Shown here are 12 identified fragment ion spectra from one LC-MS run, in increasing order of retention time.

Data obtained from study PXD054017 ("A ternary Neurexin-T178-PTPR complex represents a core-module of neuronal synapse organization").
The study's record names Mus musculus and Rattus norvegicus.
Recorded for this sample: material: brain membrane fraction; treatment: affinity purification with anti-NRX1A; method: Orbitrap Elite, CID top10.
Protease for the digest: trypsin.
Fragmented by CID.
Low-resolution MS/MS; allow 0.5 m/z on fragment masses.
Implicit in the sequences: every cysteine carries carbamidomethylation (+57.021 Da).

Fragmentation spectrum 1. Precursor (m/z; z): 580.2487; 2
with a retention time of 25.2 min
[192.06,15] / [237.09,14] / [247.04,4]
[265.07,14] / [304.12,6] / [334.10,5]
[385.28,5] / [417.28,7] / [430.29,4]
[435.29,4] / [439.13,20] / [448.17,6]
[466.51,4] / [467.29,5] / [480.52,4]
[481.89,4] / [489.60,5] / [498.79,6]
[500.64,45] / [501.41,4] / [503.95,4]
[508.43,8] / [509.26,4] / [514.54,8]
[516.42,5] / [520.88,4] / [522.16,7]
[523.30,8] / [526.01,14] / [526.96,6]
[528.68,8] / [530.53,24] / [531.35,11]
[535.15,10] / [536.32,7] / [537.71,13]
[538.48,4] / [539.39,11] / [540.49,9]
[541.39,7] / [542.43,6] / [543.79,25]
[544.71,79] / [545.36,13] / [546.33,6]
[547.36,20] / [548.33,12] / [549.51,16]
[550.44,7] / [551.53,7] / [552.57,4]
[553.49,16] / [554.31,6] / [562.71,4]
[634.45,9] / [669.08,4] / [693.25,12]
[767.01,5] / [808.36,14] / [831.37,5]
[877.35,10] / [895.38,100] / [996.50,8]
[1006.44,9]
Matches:
* YTSDEM[Oxidation]LER | confident
Monoisotopic mass: 1158.4863 Da; Bond coverage: 6 of 8
Identified fragments:
a2 237.09
b2-H2O 247.04
b2 265.07
y2 304.12
b3-H2O 334.10
y3 417.28
a4 or y7-H2O++ 439.13
y7++ 448.17
b4 467.29
y8++ 498.79
y5 693.25
y6 808.36
y7-H2O 877.35
y7 895.38
y8 996.50

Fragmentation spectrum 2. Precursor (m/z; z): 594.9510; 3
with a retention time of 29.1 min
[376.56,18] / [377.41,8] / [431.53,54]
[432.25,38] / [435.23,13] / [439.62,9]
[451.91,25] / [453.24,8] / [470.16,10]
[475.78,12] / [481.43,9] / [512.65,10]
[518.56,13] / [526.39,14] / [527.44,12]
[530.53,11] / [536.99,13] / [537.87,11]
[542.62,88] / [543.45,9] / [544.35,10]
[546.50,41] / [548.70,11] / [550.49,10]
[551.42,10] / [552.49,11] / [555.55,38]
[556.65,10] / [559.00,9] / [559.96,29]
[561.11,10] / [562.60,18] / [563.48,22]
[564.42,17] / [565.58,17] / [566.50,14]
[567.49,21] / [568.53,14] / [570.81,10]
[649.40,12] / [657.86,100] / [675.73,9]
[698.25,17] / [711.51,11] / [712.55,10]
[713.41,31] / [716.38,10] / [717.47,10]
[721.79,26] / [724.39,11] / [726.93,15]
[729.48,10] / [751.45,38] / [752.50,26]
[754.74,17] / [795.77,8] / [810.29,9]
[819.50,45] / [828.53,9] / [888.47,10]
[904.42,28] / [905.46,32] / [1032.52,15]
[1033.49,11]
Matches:
* [Gln->pyro-Glu]-QTEQYRDQPQHLEK | probable
Monoisotopic mass: 1781.8333 Da; Bond coverage: 6 of 13
Identified fragments:
b4 470.16
y4 526.39
b13+++ 546.50
b9++ 565.58
y6 751.45
b7 904.42
b8 1032.52
b8 13C 1033.49

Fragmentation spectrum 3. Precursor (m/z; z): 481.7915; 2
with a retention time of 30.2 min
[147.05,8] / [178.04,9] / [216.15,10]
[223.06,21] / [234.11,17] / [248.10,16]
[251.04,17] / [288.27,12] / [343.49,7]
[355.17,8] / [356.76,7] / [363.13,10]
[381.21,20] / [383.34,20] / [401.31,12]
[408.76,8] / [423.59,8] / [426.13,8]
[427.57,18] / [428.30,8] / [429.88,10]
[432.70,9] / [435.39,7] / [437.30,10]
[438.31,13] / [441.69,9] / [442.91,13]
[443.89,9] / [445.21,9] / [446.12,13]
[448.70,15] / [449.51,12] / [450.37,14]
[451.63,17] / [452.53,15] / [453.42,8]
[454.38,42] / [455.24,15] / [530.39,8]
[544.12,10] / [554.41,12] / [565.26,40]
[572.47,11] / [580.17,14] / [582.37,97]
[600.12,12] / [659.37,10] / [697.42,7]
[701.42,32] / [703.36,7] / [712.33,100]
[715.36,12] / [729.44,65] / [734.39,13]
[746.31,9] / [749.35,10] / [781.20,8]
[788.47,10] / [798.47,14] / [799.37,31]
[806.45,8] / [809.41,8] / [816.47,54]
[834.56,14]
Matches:
* RIIAQFSK | confident
Monoisotopic mass: 961.5709 Da; Bond coverage: 6 of 7
Identified fragments:
y1 147.05
y2-H2O 216.15
y2 234.11
a3 355.17
y3 381.21
b3 383.34
b7++ 408.76
b4-NH3 437.30
b4 454.38
b4 13C 455.24
a5 554.41
y5 580.17
b5 582.37
b6 729.44
y7-H2O or a7 788.47
b7-H2O 798.47
y7 806.45
b7 816.47

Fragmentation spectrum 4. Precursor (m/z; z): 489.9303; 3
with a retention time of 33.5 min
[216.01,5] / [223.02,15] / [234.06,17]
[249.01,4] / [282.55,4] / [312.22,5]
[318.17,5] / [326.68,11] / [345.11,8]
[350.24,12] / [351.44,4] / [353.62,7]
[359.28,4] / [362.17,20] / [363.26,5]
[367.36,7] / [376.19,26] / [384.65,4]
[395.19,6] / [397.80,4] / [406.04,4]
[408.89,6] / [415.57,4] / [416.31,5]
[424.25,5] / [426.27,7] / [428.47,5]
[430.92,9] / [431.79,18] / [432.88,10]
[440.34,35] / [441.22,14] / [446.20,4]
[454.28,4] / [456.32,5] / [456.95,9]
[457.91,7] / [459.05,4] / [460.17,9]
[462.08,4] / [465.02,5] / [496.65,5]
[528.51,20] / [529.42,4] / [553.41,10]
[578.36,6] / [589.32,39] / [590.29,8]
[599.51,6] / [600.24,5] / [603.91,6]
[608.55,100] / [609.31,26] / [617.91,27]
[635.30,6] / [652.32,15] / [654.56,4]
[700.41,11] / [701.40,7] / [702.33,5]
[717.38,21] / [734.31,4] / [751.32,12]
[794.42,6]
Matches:
* KEHEGAVQLLESK | confident
Monoisotopic mass: 1466.7729 Da; Bond coverage: 6 of 12
Identified fragments:
y2 234.06
b6++ 326.68
y3-H2O 345.11
y6-H2O++ 350.24
y6++ 359.28
b7++ 376.19
b3 395.19
b8++ 440.34
b10++ 553.41
y5 589.32
y5 13C 590.29
b11++ 617.91
b6 652.32
y6 717.38
b7 751.32

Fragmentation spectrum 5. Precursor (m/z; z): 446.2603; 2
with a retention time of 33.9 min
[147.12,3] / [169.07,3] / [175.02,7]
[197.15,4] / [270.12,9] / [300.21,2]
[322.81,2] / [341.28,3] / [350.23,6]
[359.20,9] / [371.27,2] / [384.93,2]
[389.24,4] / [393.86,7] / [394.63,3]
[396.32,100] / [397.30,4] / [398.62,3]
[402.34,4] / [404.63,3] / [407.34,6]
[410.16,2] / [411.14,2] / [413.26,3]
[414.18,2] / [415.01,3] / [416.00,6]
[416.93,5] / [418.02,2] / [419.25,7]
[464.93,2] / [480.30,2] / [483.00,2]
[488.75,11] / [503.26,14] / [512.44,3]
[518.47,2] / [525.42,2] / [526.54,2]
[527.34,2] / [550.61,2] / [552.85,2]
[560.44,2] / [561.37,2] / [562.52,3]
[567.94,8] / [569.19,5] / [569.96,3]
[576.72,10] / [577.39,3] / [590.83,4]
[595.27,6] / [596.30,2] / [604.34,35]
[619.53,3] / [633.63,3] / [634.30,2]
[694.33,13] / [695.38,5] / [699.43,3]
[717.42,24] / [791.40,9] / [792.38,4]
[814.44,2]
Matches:
* SSLTTALAK | confident
Monoisotopic mass: 890.5073 Da; Bond coverage: 4 of 8
Identified fragments:
b2 175.02
b3-H2O 270.12
y7++ 359.20
b4 389.24
y4 402.34
y5 503.26
y6 604.34
y7-H2O 699.43
y7 717.42

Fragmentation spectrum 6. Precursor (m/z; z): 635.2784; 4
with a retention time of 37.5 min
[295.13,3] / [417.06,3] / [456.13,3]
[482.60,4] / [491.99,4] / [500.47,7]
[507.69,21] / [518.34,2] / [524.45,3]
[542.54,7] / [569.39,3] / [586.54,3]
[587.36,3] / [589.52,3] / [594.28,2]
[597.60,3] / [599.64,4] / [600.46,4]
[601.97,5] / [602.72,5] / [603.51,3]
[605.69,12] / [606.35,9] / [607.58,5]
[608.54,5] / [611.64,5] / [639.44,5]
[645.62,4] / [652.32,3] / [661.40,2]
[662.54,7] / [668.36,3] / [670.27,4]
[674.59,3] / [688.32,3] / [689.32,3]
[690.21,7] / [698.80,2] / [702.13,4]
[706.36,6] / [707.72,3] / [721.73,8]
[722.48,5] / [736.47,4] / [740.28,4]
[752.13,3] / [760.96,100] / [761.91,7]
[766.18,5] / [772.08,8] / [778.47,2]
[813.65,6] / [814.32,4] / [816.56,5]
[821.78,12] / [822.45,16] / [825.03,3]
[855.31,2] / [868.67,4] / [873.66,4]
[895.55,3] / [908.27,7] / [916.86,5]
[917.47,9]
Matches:
* TSDLTSTPSQPNFNTCTQCHNK | probable
Monoisotopic mass: 2537.0911 Da; Bond coverage: 3 of 21; Protein match: Protein bassoon (Bsn, O88737)
Identified fragments:
y12+++ 507.69
b5 518.34
b12-H2O++ 606.35
b7 706.36
y12++ 760.96

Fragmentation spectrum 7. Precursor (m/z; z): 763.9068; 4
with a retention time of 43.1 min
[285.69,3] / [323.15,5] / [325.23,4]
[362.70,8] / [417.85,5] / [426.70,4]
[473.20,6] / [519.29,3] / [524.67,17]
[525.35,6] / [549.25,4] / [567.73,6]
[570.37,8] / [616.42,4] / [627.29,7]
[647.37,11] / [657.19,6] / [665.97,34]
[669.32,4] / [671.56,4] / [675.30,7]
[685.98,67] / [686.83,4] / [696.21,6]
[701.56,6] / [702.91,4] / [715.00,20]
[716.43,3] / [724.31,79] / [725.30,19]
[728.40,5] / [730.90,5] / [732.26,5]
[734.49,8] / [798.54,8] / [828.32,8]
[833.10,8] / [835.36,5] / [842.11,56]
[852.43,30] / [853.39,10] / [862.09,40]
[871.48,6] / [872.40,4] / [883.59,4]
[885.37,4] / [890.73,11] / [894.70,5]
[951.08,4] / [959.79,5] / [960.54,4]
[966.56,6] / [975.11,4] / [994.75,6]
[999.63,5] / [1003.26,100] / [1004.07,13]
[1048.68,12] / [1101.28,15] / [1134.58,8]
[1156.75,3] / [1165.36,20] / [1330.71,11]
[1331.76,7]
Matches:
* ANSVQAARPAPAPVPSPAPPQPVQPGPPGGSR | confident
Monoisotopic mass: 3051.6002 Da; Bond coverage: 13 of 31; Protein match: Rabphilin-3A (Rph3a, P47708)
Identified fragments:
y6++ 285.69
y8++ 362.70
y9++ 426.70
y5 473.20
y11++ 524.67
y6 570.37
b13++ 616.42
y7 627.29
b14++ 665.97
y14++ 685.98
y8 724.31
y8 13C 725.30
y26+++ 828.32
b18-H2O++ 833.10
y9-NH3 835.36
b18++ 842.11
y9 852.43
y9 13C 853.39
y18++ 862.09
b19++ 890.73
b10 966.56
b21++ 1003.26
y11 1048.68
b23++ 1101.28
b12 1134.58
b24++ 1165.36
b14 1330.71
b14 13C 1331.76

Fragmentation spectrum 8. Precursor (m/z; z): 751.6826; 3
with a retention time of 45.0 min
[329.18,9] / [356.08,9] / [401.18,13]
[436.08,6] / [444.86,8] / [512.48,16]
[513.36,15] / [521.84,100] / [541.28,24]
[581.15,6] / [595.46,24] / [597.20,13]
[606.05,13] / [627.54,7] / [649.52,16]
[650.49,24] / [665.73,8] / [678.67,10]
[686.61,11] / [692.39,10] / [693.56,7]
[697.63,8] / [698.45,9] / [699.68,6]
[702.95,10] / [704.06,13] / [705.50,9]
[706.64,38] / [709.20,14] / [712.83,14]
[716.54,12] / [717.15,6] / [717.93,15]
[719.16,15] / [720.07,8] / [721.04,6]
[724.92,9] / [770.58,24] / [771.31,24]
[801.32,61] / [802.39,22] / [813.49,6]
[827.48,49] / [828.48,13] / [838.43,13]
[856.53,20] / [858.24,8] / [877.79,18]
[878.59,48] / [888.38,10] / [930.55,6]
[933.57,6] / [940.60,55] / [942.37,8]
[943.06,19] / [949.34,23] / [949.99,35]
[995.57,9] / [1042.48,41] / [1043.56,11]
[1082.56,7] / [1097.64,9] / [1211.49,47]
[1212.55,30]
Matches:
* ANGLPSGPETASEPGSPYPDGPR | confident
Monoisotopic mass: 2252.0346 Da; Bond coverage: 11 of 22
Identified fragments:
y3 329.18
b4 356.08
y7++ 401.18
y8++ 444.86
y10++ 521.84
y5 541.28
b7 597.20
y13++ 665.73
y6 704.06
b16-H2O++ 717.93
y7 801.32
y7 13C 802.39
y8 888.38
y19-H2O++ 940.60
y19++ 949.34
b11 995.57
y10 1042.48
y10 13C 1043.56
b12 1082.56
b13 1211.49
b13 13C 1212.55

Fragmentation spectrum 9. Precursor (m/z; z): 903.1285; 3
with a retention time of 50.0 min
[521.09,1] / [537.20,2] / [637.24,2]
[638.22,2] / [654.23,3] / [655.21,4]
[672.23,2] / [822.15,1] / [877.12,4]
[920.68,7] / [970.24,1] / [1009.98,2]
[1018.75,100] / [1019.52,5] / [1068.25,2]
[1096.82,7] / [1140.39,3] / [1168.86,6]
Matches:
* ENQGSGVPVSGPNLSTTRPIQQDLGR | probable
Monoisotopic mass: 2706.3685 Da; Bond coverage: 7 of 25; Protein match: Voltage-dependent P/Q-type calcium channel subunit alpha-1A (Cacna1a, P97445)
Identified fragments:
b7-H2O 654.23
b7-NH3 655.21
y16++ 877.12
y17++ 920.68
y19++ 1018.75
y20++ 1068.25
y21++ 1096.82
y22++ 1140.39
y23++ 1168.86

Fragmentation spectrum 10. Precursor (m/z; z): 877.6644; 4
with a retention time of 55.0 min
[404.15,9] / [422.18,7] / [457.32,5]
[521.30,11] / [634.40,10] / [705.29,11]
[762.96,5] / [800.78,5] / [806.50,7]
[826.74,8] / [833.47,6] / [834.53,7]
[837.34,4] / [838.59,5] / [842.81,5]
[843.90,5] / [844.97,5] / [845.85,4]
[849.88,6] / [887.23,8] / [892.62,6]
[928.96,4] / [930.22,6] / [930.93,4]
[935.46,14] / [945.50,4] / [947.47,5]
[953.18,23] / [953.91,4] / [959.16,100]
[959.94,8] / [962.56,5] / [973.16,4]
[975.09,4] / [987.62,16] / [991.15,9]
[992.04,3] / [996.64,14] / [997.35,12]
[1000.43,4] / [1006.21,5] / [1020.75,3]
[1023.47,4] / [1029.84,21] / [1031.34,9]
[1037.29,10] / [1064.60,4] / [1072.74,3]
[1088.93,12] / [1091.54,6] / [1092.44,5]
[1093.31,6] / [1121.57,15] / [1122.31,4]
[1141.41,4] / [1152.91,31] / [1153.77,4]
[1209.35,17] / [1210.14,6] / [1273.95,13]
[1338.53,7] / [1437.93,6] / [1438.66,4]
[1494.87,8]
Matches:
* ASFFAASDENHRPLSAASNSDQLEEQALVQM[Oxidation]K | probable
Monoisotopic mass: 3506.6372 Da; Bond coverage: 11 of 31
Identified fragments:
y3-H2O 404.15
y3 422.18
y4 521.30
y5 634.40
y6 705.29
y7 833.47
b26+++ 935.46
y8-NH3 945.50
b27+++ 959.16
y8 962.56
b19++ 987.62
b28+++ 996.64
b29+++ 1029.84
b20++ or y19-NH3++ 1031.34
b21++ 1088.93
y9 1091.54
y9 13C 1092.44
b31+++ 1121.57
b22++ 1152.91
b23++ 1209.35
b24++ 1273.95
b27++ 1437.93

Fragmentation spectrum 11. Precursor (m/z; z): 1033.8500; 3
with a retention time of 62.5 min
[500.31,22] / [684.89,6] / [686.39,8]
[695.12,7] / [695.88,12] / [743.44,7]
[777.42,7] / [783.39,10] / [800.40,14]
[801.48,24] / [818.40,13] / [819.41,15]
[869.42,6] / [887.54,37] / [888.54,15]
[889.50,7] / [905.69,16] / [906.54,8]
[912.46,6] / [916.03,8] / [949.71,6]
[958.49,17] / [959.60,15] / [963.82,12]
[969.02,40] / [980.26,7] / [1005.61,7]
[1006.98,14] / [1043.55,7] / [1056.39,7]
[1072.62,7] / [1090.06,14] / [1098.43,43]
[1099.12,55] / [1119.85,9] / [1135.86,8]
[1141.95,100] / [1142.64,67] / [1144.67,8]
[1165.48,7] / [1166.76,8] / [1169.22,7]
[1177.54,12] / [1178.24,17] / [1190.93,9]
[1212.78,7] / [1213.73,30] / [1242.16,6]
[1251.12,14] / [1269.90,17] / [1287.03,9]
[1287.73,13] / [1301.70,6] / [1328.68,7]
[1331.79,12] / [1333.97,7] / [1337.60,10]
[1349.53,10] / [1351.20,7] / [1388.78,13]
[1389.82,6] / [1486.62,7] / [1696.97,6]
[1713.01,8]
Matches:
* TM[Oxidation]ATAALAASPAPVSNLQGPYLASGDQPLDR | probable
Monoisotopic mass: 3098.5343 Da; Bond coverage: 13 of 30
Identified fragments:
y4 500.31
y13++ 695.12
y6 743.44
y7-NH3 or b17-H2O++ 783.39
y7 800.40
b9 818.40
y8-H2O 869.42
y8 887.54
y8 13C 888.54
b10 905.69
b10 13C 906.54
y17++ 916.03
y9 958.49
y21++ 1098.43
y22++ 1141.95
a13 1142.64
y23++ 1177.54
y24++ 1212.78
y12 1331.79
b28++ 1349.53
y13 1388.78
y13 13C 1389.82

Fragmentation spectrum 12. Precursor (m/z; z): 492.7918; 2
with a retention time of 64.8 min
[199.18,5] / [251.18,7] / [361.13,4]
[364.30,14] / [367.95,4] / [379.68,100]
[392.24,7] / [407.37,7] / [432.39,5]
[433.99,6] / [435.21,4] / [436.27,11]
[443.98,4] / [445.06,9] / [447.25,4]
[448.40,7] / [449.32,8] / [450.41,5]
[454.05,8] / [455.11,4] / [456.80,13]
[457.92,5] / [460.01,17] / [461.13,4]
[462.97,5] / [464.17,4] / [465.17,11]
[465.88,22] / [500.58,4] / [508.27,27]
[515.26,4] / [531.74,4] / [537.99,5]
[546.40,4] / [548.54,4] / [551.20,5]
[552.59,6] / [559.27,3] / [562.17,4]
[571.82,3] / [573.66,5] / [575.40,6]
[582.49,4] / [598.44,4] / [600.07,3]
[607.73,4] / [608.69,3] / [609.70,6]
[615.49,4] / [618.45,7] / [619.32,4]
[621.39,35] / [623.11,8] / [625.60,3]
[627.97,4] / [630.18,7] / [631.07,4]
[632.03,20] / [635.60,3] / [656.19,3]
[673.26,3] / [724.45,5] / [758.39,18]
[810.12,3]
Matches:
* HLLLFWR | probable
Monoisotopic mass: 983.5705 Da; Bond coverage: 4 of 6; Protein match: RCG36322 (rCG_36322, A6IQ31)
Identified fragments:
b2 251.18
y2 361.13
b3 364.30
a4 449.32
y3 508.27
y4 621.39